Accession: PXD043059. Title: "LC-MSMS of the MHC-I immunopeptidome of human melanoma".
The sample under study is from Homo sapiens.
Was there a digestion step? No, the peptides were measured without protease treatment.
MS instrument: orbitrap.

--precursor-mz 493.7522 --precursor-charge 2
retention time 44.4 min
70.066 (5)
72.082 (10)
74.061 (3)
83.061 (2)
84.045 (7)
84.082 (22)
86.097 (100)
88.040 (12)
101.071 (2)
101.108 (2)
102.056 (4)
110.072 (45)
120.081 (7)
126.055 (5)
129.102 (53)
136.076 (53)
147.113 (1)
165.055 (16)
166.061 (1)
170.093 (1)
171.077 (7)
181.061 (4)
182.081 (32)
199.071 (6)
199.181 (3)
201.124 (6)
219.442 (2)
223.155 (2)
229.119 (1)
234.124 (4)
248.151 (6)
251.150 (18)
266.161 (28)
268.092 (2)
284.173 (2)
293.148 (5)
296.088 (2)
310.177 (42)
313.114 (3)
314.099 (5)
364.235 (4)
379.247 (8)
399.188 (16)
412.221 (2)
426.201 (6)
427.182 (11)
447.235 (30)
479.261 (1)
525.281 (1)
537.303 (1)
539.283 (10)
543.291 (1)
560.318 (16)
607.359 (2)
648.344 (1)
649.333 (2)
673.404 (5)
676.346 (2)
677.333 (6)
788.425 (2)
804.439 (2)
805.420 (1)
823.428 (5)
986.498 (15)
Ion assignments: y1 +Y 182.081 | y2 +K 310.177 | y3 +H 447.235 | y4 +L 560.318 | y5 +L 673.404 | y6 +D 788.425 | b2 +[-17.0265]-QS 199.071 | b3 +D 314.099 | b4 +L 427.182 | b7 +LHK 805.420 | y2-NH3 293.148 | y4-NH3 543.291 | b2-H2O 181.061 | b3-H2O 296.088 | a1 84.045 | a2 171.077 | a4 399.188 | prec 986.498 | int DL-CO 201.124 | int LH-CO 223.155 | int DL 229.119 | int LH 251.150 | int HK 266.161 | int LLH 364.235 | int LHK 379.247 | int DLLH 479.261 | immonium K-NH3 84.082 | immonium L/I 86.097 | immonium D 88.040 | immonium Q 101.071 | immonium K 101.108 | immonium H 110.072 | immonium Y 136.076
Hits:
1) [-17.0265]-QSDLLHKY (99%)
PTMs: cyclisation to pyroglutamate on the N-terminus
Error: +3.0 ppm
Cleavages seen: 6 of 7
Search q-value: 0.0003
Taxon: Homo sapiens
Precursor neutral mass: 985.490 Da
Stretches of unproven order: Q1-S2